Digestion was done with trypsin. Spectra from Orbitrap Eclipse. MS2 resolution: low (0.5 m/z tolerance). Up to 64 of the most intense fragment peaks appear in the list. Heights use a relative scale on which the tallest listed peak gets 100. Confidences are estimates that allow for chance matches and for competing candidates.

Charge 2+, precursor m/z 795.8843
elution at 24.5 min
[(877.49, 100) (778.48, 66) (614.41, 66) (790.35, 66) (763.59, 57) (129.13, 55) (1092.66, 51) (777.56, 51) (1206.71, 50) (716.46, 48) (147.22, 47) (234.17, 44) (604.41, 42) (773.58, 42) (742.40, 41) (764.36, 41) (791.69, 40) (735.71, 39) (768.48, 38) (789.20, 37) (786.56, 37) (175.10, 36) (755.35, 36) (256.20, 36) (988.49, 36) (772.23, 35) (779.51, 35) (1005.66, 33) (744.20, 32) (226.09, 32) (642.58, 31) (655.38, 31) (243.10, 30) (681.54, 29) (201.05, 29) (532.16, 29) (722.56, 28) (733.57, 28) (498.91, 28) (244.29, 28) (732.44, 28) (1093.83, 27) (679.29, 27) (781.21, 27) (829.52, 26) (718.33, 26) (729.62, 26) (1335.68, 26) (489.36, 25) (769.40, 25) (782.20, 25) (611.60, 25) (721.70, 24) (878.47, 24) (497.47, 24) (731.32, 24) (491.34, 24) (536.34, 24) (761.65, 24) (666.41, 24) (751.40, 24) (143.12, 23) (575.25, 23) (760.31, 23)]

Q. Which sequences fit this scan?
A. AALENSQSGEDAALSK
Estimated confidence: secure, 99%

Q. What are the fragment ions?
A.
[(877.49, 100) [y9] (778.48, 66) [?] (614.41, 66) [?] (790.35, 66) [y8] (763.59, 57) [?] (129.13, 55) [y1-H2O] (1092.66, 51) [y11] (777.56, 51) [?] (1206.71, 50) [y12] (716.46, 48) [?] (147.22, 47) [y1] (234.17, 44) [y2] (604.41, 42) [y6] (773.58, 42) [?] (742.40, 41) [?] (764.36, 41) [?] (791.69, 40) [?] (735.71, 39) [?] (768.48, 38) [?] (789.20, 37) [?] (786.56, 37) [?] (175.10, 36) [?] (755.35, 36) [?] (256.20, 36) [b3] (988.49, 36) [?] (772.23, 35) [?] (779.51, 35) [?] (1005.66, 33) [y10] (744.20, 32) [?] (226.09, 32) [?] (642.58, 31) [?] (655.38, 31) [?] (243.10, 30) [?] (681.54, 29) [?] (201.05, 29) [?] (532.16, 29) [?] (722.56, 28) [?] (733.57, 28) [y7] (498.91, 28) [?] (244.29, 28) [?] (732.44, 28) [?] (1093.83, 27) [y11 isotope] (679.29, 27) [?] (781.21, 27) [?] (829.52, 26) [?] (718.33, 26) [?] (729.62, 26) [?] (1335.68, 26) [y13] (489.36, 25) [y5] (769.40, 25) [?] (782.20, 25) [?] (611.60, 25) [?] (721.70, 24) [?] (878.47, 24) [y9 isotope] (497.47, 24) [?] (731.32, 24) [?] (491.34, 24) [?] (536.34, 24) [?] (761.65, 24) [?] (666.41, 24) [?] (751.40, 24) [y15-H2O 2+] (143.12, 23) [b2] (575.25, 23) [?] (760.31, 23) [?]]

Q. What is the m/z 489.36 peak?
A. The ion observed at m/z 489.36 is y5. It represents the last 5 residues (AALSK), charge 1+.

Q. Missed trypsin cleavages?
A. No site was missed.

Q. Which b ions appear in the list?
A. b2 and b3.